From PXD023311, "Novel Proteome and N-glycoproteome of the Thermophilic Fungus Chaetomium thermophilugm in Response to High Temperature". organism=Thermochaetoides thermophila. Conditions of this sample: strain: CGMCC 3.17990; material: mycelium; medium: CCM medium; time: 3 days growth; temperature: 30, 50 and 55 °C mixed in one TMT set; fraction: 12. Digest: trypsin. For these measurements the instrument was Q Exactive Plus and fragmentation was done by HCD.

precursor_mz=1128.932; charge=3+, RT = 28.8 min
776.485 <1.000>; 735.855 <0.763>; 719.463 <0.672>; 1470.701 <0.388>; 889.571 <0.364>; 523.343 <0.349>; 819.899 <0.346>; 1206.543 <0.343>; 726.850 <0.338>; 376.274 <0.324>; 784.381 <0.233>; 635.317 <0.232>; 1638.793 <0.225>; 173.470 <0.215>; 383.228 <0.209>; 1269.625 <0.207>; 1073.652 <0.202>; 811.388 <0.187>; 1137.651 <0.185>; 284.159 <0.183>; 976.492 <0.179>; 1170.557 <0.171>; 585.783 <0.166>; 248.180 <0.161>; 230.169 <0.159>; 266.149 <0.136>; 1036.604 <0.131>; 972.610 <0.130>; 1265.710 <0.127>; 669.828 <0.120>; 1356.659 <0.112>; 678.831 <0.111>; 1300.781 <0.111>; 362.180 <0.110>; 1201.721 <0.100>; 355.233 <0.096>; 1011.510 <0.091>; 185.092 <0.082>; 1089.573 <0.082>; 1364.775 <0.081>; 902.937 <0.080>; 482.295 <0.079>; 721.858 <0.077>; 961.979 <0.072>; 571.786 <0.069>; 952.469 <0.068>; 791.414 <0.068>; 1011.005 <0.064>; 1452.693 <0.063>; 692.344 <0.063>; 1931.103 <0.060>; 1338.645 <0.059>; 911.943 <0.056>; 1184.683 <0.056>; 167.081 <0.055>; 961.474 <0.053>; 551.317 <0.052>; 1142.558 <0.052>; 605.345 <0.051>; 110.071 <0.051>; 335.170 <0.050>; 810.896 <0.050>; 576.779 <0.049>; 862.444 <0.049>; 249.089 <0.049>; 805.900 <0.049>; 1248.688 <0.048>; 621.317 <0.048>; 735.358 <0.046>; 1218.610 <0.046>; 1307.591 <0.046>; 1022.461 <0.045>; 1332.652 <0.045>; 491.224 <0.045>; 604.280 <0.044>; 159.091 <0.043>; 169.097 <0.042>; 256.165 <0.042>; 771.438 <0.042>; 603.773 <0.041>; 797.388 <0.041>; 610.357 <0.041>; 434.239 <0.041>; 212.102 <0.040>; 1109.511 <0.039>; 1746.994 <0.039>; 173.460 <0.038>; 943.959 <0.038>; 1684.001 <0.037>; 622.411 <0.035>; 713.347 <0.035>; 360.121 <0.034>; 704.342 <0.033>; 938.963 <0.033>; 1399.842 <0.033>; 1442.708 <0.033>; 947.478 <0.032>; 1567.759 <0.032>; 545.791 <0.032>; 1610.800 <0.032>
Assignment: (+229.16)-Q(-17.03)LHEESSFVSNPAPSVVVQTM(+15.99)LGPVFK(+229.16)
Assignment confidence: 65%
Alternative assignments: other - 35%
Neutral mass: 3383.774 Da
Peak annotations:
  110.07 immonium H
  167.08 int. PS-H2O
  169.10 int. PA
  185.09 int. PS
  212.10 int. NP
  230.17 cleaved tag
  249.09 int. TM(+15.99)
  266.15 int. PAP
  284.16 int. PSV
  376.27 y(1)
  383.23 int. PSVV
  482.30 int. PSVVV
  523.34 y(2)
  551.32 int. PAPSVV
  576.78 b(8)-H2O++
  585.78 b(8)++
  610.36 int. PSVVVQ
  622.41 y(3)
  635.32 b(9)++
  669.83 b(10)-H2O++
  678.83 b(10)++
  719.46 y(4)
  726.85 b(11)-H2O++
  735.86 b(11)++
  776.49 y(5)
  784.38 b(12)++
  810.90 b(13)-H2O++
  811.39 b(13)-NH3++
  819.90 b(13)++
  889.57 y(6)
  902.94 b(15)-H2O++
  911.94 b(15)++
  952.47 b(16)-H2O++
  961.47 b(16)++
  961.98 b(16)++ M+1
  972.61 y(7)-CH4SO
  1011.01 b(17)++
  1011.51 b(17)++ M+1
  1036.60 y(7)
  1073.65 y(8)-CH4SO
  1137.65 y(8)
  1142.56 a(8)
  1170.56 b(8)
  1248.69 y(9)-NH3
  1265.71 y(9)
  1269.63 b(9)
  1300.78 y(10)-CH4SO
  1338.65 b(10)-H2O
  1356.66 b(10)
  1364.78 y(10)
  1399.84 y(11)-CH4SO
  1442.71 a(11)
  1452.69 b(11)-H2O
  1470.70 b(11)
  1567.76 b(12)
  1610.80 a(13)
  1638.79 b(13)
  1746.99 y(14)